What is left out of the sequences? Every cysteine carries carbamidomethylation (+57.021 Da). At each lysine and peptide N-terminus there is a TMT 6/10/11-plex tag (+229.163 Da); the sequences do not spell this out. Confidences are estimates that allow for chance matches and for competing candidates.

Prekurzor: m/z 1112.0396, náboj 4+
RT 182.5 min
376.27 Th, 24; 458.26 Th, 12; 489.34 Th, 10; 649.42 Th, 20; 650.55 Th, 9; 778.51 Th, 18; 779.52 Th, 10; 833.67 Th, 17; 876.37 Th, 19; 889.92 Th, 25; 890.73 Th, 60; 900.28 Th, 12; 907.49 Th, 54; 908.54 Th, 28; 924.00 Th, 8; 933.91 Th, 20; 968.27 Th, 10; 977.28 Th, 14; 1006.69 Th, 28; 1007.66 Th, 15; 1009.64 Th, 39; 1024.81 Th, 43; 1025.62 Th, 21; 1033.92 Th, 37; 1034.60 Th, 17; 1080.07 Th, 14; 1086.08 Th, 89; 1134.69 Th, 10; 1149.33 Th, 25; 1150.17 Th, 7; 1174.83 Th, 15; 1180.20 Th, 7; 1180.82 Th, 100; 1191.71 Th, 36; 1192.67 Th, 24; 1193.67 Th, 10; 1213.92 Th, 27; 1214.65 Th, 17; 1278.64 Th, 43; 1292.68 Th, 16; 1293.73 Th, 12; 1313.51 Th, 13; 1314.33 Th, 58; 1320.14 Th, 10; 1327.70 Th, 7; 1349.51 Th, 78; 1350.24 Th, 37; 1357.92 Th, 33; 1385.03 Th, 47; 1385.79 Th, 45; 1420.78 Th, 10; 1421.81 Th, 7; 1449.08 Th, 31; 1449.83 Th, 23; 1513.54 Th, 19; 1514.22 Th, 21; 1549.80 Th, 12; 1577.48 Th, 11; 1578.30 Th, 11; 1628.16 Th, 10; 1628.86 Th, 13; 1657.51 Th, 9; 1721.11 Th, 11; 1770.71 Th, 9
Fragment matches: 376.27 is y1 +K; 489.34 is y2 +L; 649.42 is y3 +C; 778.51 is y4 +E; 907.49 is y5 +E; 1006.69 is y6 +V; 1134.69 is y7 +Q; 1191.71 is y8 +G; 1292.68 is y9 +T; 1420.78 is y10 +Q; 1549.80 is y11 +E; 458.26 is b2 +LD; 833.67 is b12(2+); 889.92 is b13(2+) +I; 933.91 is b14(2+) +S; 977.28 is b15(2+) +S; 1033.92 is b16(2+) +L; 1149.33 is b18(2+) +CA; 1213.92 is b19(2+) +E; 1313.51 is b21(2+) +EA; 1349.51 is b22(2+) +A; 1385.03 is b23(2+) +A; 1449.08 is b24(2+) +Q; 1513.54 is b25(2+) +E; 1577.48 is b26(2+) +Q; 1174.83 is b8 or y29(3+); 650.55 is y3 iso1; 908.54 is y5 iso1; 1007.66 is y6 iso1; 1192.67 is y8 iso1; 1293.73 is y9 iso1
Assignment: LDPQLQLHCSDEISSLCAEEAAAQEQTGQVEECLK (prob. 99%)
PTMs: only the fixed ones; Error: +1.2 ppm; Explained intensity: 46%; Bonds covered: 22 of 34; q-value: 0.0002; Source protein: Golgi apparatus protein 1 (GLG1, Q92896); Position in protein: 1001-1035; Taxon: Homo sapiens; Residues whose order the peaks leave open: L1-D2, P3-E12, C17-A18, E20-A21

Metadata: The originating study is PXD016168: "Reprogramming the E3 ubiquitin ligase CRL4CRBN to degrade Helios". Sample source (organism): Homo sapiens. Conditions of this sample: run type: fraction series; strain: Jurkat; material: cells; health: T-cell acute lymphoblastic leukemia cell line; time: 4 hours; tmt channels: vehicle (DMSO) x3, ALV1 1 µM, ALV2 1 µM; fraction: 24. The peptides result from digestion with trypsin. Mass spectrometer: Orbitrap Fusion Lumos. Fragmentation method: CID. The fragment scans are low resolution (about ±0.5 m/z).